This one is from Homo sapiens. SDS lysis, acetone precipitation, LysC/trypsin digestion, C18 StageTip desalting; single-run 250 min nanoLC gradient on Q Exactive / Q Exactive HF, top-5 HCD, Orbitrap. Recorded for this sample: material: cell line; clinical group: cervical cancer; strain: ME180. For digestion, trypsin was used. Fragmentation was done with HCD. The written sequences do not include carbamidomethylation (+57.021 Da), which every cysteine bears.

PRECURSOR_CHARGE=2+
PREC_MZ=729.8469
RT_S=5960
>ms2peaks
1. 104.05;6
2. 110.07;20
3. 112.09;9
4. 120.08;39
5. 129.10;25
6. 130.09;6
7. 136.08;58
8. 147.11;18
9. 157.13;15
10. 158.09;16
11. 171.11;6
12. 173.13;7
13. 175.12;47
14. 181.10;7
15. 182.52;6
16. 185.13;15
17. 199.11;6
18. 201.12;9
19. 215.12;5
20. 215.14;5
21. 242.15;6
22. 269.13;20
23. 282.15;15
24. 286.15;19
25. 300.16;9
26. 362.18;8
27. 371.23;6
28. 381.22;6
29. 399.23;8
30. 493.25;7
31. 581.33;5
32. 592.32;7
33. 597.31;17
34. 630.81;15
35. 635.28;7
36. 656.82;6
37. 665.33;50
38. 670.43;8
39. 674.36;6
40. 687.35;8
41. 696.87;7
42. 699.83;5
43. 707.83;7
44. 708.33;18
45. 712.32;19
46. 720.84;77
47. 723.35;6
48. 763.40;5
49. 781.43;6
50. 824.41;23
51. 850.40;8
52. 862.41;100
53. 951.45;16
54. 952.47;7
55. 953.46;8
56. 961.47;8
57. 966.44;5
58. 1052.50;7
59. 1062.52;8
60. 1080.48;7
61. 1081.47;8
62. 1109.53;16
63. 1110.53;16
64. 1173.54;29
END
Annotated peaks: 720.84 = precursor-H2O 2+, 136.08 = immonium Y, 665.33 = y(11) 2+, 175.12 = y(1), 120.08 = immonium F, 1173.54 = y(10), 824.41 = y(7), 269.13 = b(2)-NH3, 286.15 = b(2), 158.09 = y(1)-NH3, 112.09 = immonium R-NH3, 362.18 = y(6) 2+, 953.46 = y(8), 1080.48 = b(9), 592.32 = y(5), 635.28 = b(5), 493.25 = y(4), 104.05 = immonium M, 656.82 = y(11)-NH3 2+, 966.44 = b(8), 215.12 = y(2)-NH3
Top candidate: ERGYETMVNFGR
Est. probability: 99%
Intensity explained: 47%
Species: Homo sapiens
Precursor neutral mass: 1457.679 Da